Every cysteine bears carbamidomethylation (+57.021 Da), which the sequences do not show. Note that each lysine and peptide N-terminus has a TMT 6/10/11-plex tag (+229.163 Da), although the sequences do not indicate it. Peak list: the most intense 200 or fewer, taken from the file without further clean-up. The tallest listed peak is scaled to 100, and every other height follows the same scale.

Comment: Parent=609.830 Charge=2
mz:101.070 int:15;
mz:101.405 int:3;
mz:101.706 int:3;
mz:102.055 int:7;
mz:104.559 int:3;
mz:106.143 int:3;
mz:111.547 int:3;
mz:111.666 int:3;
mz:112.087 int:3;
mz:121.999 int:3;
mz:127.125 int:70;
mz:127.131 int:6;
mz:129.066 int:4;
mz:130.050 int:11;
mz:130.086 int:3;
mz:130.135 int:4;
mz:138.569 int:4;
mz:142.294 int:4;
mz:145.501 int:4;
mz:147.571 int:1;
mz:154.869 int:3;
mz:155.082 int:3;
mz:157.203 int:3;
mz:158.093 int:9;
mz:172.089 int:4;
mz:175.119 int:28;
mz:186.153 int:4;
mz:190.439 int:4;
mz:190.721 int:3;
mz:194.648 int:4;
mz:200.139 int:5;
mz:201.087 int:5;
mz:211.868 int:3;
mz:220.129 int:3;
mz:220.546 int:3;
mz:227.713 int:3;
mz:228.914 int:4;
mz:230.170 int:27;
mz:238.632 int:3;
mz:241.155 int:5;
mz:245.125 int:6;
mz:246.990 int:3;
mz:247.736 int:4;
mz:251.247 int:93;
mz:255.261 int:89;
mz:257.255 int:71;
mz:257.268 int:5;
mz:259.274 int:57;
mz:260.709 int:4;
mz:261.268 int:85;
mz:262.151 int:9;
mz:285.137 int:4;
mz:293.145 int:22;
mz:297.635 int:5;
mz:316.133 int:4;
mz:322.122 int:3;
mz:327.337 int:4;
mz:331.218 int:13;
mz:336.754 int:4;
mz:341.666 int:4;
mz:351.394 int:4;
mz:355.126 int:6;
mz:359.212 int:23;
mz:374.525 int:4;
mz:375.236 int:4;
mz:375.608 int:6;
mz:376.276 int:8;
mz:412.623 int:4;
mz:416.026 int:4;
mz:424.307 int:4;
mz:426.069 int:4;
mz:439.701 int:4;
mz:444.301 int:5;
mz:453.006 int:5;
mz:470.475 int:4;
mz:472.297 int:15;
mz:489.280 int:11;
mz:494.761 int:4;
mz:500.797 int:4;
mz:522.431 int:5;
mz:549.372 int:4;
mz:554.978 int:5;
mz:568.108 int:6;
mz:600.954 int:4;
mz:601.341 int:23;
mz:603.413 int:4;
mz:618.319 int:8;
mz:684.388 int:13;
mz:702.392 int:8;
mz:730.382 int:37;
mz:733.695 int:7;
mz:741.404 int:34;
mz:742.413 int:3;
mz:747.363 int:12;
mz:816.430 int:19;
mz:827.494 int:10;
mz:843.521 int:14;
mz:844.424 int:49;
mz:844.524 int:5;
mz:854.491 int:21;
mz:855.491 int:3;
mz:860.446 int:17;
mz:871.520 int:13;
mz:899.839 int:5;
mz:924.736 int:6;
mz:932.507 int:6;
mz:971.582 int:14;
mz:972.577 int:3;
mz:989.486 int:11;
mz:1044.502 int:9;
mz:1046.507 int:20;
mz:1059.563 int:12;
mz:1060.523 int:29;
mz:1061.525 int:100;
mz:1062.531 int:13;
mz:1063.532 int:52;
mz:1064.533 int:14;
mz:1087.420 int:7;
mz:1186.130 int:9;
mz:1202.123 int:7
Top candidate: EIEENISR 99%
Modified residues: only the fixed ones | Molecular formula: C48[13C]4H88N13[15N]O19 | Calculated mass: 1217.6455 Da | Bond coverage: 7 of 7 | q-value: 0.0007 | Protein: Tektin (MGAL_10B025588, A0A8B6GPN2) | Location: 291-298 | Species: Mytilus galloprovincialis | Observed mass: 1217.645 Da
Annotated peaks: 127.125 [reporter], 844.424 [b5], 730.382 [b4], 175.119 [y1], 230.170 [tag ion], 601.341 [b3], 359.212 [b1], 816.430 [a5], 860.446 [y7], 472.297 [b2], 331.218 [a1], 747.363 [y6], 489.280 [y4], 262.151 [y2], 158.093 [y1-NH3], 618.319 [y5], 102.055 [imm E], 127.131 [reporter], 245.125 [y2-NH3], 444.301 [a2], 130.135 [reporter], 375.236 [y3], 112.087 [imm R-NH3]

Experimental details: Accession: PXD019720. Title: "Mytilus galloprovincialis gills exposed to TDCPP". The biological material was derived from Mytilus galloprovincialis. The sample: run type: fraction series; material: gills; mixed conditions: control, solvent control (acetone) and TDCPP 10 µg/L at 7 and 28 days; extract: high pH reversed-phase peptide fraction; fraction: fraction 1. The sample was digested using trypsin. The peptides were measured on LTQ Orbitrap Elite.